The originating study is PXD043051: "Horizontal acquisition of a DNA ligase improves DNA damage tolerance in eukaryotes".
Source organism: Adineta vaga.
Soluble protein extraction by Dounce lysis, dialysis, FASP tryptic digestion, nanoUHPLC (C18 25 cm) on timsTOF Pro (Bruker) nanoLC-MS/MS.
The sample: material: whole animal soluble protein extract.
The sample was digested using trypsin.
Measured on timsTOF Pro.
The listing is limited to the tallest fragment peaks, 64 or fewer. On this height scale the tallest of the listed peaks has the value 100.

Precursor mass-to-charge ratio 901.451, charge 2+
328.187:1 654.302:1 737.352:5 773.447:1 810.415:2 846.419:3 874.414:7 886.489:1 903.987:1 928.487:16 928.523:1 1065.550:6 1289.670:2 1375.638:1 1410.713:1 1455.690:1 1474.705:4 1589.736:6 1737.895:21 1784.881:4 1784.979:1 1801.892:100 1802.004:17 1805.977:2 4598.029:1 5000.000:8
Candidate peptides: {"VIDVM[Oxidation]YHPSNNELVR": "highly likely, 90%"}
Mods: oxidation on M5; Formula: C78H124N22O25S; Calculated mass: 1800.8829 Da; Explained intensity: 70%; Cleavages seen: 5 of 14; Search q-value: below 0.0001; Precursor neutral mass: 1800.887 Da
Fragment matches: [(328.19, "b3"), (737.35, "b6"), (810.42, "b7-CH4SO"), (846.42, "a7"), (874.41, "b7"), (928.49, "y8"), (1065.55, "y9"), (1375.64, "y11"), (1410.71, "y12-CH4SO"), (1474.71, "y12"), (1589.74, "y13"), (1801.89, "prec")]